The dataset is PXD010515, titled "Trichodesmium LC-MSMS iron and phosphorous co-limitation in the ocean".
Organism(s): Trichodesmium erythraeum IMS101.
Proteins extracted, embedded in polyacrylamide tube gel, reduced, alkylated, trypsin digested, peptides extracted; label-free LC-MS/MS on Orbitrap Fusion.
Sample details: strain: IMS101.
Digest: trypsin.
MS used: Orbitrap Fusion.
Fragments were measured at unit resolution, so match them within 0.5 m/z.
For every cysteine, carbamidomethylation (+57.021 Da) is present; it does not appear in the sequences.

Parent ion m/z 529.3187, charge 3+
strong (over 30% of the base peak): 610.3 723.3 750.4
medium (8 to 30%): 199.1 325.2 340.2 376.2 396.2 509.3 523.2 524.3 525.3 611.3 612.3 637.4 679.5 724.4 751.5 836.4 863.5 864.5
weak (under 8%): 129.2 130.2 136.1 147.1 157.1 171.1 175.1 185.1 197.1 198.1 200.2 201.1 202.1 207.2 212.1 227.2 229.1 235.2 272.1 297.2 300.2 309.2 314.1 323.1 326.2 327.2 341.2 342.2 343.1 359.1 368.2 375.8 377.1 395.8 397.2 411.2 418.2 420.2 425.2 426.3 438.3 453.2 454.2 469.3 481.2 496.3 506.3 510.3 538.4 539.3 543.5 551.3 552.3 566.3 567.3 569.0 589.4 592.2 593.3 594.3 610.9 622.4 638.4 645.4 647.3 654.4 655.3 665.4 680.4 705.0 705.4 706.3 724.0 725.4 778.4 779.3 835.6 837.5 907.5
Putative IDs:
1) ILKPGGIAIISFSNR - confident
Formula: C73H124N20O19
Mass error: -0.6 ppm
Bonds covered: 10 of 14
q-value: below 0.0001
Source protein: Methyltransferase type 11 (Tery_2053, Q113N0)
Identified fragments:
y1 175.1
a2 199.1
b2 227.2
b7 2+ 340.2
y3 376.2
y3 isotope 377.1
b5 509.3
y4 523.2
b6 566.3
b6 isotope 567.3
y5-H2O 592.2
y5 610.3
b7 679.5
y6-H2O 705.4
y6 723.3
b8 750.4
b8 isotope 751.5
y7 836.4
y7 isotope 837.5
b9 863.5
b9 isotope 864.5
y8 907.5